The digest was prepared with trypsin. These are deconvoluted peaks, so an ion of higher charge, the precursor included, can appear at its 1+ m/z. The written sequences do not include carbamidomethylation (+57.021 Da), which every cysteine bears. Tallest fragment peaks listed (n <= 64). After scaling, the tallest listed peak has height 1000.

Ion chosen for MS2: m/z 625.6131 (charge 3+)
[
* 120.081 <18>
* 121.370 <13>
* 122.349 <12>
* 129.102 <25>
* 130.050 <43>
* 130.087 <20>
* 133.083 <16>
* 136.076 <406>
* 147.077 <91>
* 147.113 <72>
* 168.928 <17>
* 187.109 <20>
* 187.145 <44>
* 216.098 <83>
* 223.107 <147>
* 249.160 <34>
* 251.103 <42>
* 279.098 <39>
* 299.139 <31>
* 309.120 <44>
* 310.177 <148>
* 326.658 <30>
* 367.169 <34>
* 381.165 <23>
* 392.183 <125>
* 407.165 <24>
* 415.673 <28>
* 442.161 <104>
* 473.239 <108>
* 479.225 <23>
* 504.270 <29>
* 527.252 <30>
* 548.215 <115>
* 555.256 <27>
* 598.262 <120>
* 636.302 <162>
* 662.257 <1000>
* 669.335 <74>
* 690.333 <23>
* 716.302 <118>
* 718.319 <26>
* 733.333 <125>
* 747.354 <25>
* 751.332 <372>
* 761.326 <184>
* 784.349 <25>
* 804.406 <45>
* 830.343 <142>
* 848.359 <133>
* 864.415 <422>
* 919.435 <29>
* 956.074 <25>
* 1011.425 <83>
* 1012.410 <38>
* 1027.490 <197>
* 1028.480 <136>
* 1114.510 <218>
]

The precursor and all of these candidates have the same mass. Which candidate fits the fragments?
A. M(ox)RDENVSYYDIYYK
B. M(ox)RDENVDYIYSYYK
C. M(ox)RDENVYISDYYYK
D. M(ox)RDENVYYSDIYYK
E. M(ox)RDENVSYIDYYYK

Answer E: M(ox)RDENVSYIDYYYK.

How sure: secure, 99%
Peaks accounted for:
662.257 b5+
864.415 y6+
136.076 Y immonium
751.332 y5+
1114.510 y8+
1027.490 y7+
761.326 b6+
636.302 y4+
310.177 y2+
223.107 int. SY-CO
830.343 b7-H2O+
848.359 b7+
733.333 a6+
392.183 int. YID
598.262 b5-CH4SO+
548.215 b4+
473.239 y3+
442.161 int. DYY
147.077 y2-NH3++
1011.425 b8+
147.113 y1+
251.103 int. SY
279.098 int. DY
415.673 b7-H2O++
129.102 y1-H2O+
381.165 b6++
130.087 y1-NH3+
187.109 int. VS